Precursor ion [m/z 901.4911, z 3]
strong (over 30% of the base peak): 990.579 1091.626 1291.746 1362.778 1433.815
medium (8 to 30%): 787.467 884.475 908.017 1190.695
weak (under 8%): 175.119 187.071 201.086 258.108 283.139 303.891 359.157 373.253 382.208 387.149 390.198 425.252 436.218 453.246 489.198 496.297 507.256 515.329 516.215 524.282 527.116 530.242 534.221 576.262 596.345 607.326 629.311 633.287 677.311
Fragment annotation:
* 1433.815 = y13
* 1091.626 = y9
* 1291.746 = y11
* 990.579 = y8
* 1362.778 = y12
* 1190.695 = y10
* 908.017 = y17^2+
* 387.149 = b4
* 633.287 = b6
* 534.221 = b5
* 283.139 = internal-PAN
* 453.246 = internal-PANVA
* 382.208 = internal-PANV
* 524.282 = internal-PANVAA
* 258.108 = b3
* 515.329 = y4
* 187.071 = b2
* 175.119 = y1
* 516.215 = b5-H2O
* 201.086 = internal-AE
* 359.157 = a4
Top hit: DAAEFVLAAPANVAATVTPQHLLLNR
Certainty: 0.99
Alternatives: none close
Chemical formula: C121H196N34O36
Error: -1.4 ppm
Intensity explained: 84%
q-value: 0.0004
Protein match: Dihydroorotase, mitochondrial (PPAR00522_LOCUS17439, A0A7S0VIZ1)
Observed mass: 2701.451 Da

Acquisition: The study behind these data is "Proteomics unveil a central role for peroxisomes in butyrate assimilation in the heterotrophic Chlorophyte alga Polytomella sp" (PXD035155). Material from Polytomella sp. SAG 198.80 was analysed. Proteolysis was carried out with trypsin. Spectra were acquired on Q Exactive HF.